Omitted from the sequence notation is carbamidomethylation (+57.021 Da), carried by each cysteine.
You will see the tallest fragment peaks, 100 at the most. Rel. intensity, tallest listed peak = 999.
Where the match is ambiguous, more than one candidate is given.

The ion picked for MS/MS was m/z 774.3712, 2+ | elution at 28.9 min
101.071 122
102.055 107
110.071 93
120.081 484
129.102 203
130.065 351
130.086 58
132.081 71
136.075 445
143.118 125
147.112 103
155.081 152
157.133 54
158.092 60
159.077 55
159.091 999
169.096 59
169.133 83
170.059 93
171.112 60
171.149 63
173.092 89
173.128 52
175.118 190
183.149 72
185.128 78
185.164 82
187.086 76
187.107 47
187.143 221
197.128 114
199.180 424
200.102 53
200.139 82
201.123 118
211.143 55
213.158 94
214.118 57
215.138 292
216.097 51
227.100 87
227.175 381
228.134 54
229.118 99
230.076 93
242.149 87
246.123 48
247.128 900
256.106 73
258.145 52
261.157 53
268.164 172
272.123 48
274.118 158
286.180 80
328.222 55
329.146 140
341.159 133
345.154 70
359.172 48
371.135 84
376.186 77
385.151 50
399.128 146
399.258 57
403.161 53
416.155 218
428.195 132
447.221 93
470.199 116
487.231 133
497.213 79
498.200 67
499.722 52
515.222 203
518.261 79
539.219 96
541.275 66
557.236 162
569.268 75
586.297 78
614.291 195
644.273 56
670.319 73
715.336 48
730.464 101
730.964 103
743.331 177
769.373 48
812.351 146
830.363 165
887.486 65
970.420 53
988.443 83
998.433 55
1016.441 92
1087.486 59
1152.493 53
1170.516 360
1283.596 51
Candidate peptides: {"WGGDVVESWATLLD": "high, 99%"}
Modified residues: none
Backbone bonds with an ion: 8 of 13
Labelled peaks:
ion	m/z
imm E	102.06
imm W	159.09
y2-H2O+	229.12
internal GGD	230.08
y2+	247.13
internal GDV	272.12
internal TLL	328.22
internal GGDV	329.15
internal WAT-H2O	341.16
internal SWA	345.15
internal WAT	359.17
internal ESW-H2O	385.15
internal ATLL	399.26
internal ESW	403.16
b4+	416.16
a5+	487.23
b5-H2O+	497.21
b5+	515.22
a6+	586.30
b6+	614.29
a7+	715.34
b7+	743.33
b8-H2O+	812.35
b8+	830.36
a9+	988.44
b9-H2O+	998.43
b9+	1016.44
b10+	1087.49
b11-H2O+	1170.52
b12-H2O+	1283.60

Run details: The protease here was trypsin. The measurements used Q Exactive HF as the mass spectrometer and HCD for fragmentation.